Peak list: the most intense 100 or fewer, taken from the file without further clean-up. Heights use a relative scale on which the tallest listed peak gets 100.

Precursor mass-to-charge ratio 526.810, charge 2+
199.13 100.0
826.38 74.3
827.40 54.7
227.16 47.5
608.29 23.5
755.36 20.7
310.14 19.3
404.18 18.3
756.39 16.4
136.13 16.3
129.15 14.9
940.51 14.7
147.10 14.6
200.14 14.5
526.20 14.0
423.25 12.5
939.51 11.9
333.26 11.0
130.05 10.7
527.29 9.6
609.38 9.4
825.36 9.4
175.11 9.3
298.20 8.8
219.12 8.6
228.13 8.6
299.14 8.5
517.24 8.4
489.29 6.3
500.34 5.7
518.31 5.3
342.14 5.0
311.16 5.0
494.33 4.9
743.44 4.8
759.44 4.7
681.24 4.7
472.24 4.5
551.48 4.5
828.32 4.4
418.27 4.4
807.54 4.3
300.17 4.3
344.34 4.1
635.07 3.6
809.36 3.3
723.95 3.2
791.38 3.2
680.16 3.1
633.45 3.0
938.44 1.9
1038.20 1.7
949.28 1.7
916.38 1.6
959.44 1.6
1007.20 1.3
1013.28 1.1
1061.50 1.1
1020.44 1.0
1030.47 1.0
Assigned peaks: 129.15 is y_1-H2O, 136.13 is immonium Y, 147.10 is y_1, 199.13 is a_2, 227.16 is b_2, 298.20 is b_3, 310.14 is y_2, 423.25 is y_3, 608.29 is y_5, 609.38 is y_5 isotope, 743.44 is b_7, 755.36 is y_6, 809.36 is y_7-NH3, 826.38 is y_7, 939.51 is y_8
Potential peptides:
* LLAFGQIYK: 0.99
Mods: none | Matched intensity: 54% | Bonds covered: 7 of 8 | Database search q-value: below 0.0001 | Observed mass: 1051.605 Da

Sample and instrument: The sample was sourced from Xenopus laevis. Sample details: material: egg extract; extract: biotinylated H3.3 N-terminal tail peptide pull-down, streptavidin beads. Digestion: trypsin. The spectra come from Orbitrap Fusion, and fragmentation was by HCD. Expect fragment mass errors of up to 0.5 m/z.